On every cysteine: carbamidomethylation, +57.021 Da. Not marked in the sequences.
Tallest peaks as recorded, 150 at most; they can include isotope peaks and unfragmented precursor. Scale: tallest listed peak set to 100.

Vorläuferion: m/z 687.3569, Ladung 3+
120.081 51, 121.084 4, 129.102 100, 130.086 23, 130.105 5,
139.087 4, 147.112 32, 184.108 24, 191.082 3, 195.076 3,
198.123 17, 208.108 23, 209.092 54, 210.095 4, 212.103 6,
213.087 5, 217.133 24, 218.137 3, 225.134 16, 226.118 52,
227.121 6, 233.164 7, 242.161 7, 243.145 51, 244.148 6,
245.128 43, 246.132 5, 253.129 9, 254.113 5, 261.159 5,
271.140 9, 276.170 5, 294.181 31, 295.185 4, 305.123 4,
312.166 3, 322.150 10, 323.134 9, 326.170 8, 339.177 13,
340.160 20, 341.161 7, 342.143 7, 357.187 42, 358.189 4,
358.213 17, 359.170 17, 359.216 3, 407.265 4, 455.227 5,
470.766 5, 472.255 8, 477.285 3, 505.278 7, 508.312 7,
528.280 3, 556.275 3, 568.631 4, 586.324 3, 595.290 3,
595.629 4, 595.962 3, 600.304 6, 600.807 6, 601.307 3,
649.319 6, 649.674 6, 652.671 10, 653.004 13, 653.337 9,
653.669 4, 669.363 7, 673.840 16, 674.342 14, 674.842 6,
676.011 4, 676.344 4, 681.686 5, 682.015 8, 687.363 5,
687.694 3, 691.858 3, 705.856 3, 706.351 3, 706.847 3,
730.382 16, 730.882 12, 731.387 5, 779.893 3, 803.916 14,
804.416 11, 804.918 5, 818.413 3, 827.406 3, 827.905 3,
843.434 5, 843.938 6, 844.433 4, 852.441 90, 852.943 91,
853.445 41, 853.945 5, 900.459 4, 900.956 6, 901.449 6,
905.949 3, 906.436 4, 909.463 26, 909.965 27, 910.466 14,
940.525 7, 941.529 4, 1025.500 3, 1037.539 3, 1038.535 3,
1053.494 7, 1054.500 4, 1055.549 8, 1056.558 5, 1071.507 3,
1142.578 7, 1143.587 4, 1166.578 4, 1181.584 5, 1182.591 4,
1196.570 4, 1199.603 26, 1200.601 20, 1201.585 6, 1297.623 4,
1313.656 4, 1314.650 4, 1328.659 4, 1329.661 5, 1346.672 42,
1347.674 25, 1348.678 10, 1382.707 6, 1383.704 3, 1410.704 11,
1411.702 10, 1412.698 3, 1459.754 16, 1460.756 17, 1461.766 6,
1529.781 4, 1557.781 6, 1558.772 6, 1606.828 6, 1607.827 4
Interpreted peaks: 120.08 [F immonium], 121.08 [F immonium iso1], 129.10 [y1-H2O+], 130.09 [y1-NH3+], 130.11 [y1-H2O+ iso1], 147.11 [y1+], 184.11 [internal-NP-CO], 212.10 [internal-NP], 217.13 [internal-PF-CO], 218.14 [internal-PF-CO iso1], 225.13 [b2-H2O+], 226.12 [b2-NH3+], 227.12 [b2-NH3+ iso1], 233.16 [internal-FL-CO], 243.15 [b2+], 244.15 [b2+ iso1], 245.13 [internal-PF], 246.13 [internal-PF iso1], 261.16 [internal-FL], 276.17 [y2-H2O+], 294.18 [y2+], 295.19 [y2+ iso1], 339.18 [b3-H2O+], 340.16 [b3-NH3+], 341.16 [b3-NH3+ iso1], 357.19 [b3+], 358.19 [b3+ iso1], 358.21 [internal-PFL], 359.17 [internal-NPF], 359.22 [internal-PFL iso1], 407.27 [y3+], 470.77 [y7++], 472.26 [internal-NPFL], 505.28 [internal-PFLF], 508.31 [y4+], 528.28 [y8++], 568.63 [y14+++], 600.30 [y10++], 600.81 [y10++ iso1], 601.31 [y10++ iso2], 673.84 [y11++], 674.34 [y11++ iso1], 674.84 [y11++ iso2], 681.69 [parent-NH3+++], 682.02 [parent-NH3+++ iso1], 730.38 [y12++], 730.88 [y12++ iso1], 731.39 [y12++ iso2], 803.92 [y13++], 804.42 [y13++ iso1], 804.92 [y13++ iso2], 827.41 [b14++], 827.91 [b14++ iso1], 843.43 [y14-H2O++], 843.94 [y14-H2O++ iso1], 844.43 [y14-H2O++ iso2], 852.44 [y14++], 852.94 [y14++ iso1], 853.45 [y14++ iso2], 853.95 [y14++ iso3], 900.96 [y15-NH3++], 909.46 [y15++], 909.97 [y15++ iso1], 910.47 [y15++ iso2], 940.53 [y7+], 941.53 [y7+ iso1], 1037.54 [y8-H2O+], 1038.54 [y8-H2O+ iso1], 1055.55 [y8+], 1056.56 [y8+ iso1], 1142.58 [y9+], 1143.59 [y9+ iso1], 1181.58 [y10-H2O+], 1182.59 [y10-H2O+ iso1], 1199.60 [y10+], 1200.60 [y10+ iso1], 1328.66 [y11-H2O+], 1329.66 [y11-H2O+ iso1], 1346.67 [y11+], 1347.67 [y11+ iso1], 1348.68 [y11+ iso2], 1459.75 [y12+], 1460.76 [y12+ iso1], 1461.77 [y12+ iso2], 1606.83 [y13+], 1607.83 [y13+ iso1]
ID: NKNPFLFGSN[Deamidated]RFETLFK
Reliability: very strong, 99%
Other possibilities: nothing close
Explained intensity: 77%; Bonds covered: 13 of 16; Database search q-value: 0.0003

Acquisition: Recorded for this sample: organism: Glycine max; material: soybean protein isolate; extract: alkaline extraction, acid precipitation, soluble at pH 7.2, ultrafiltration 3 kDa. Proteolysis was carried out with trypsin. Fragmentation: HCD; instrument: Orbitrap Exploris 480.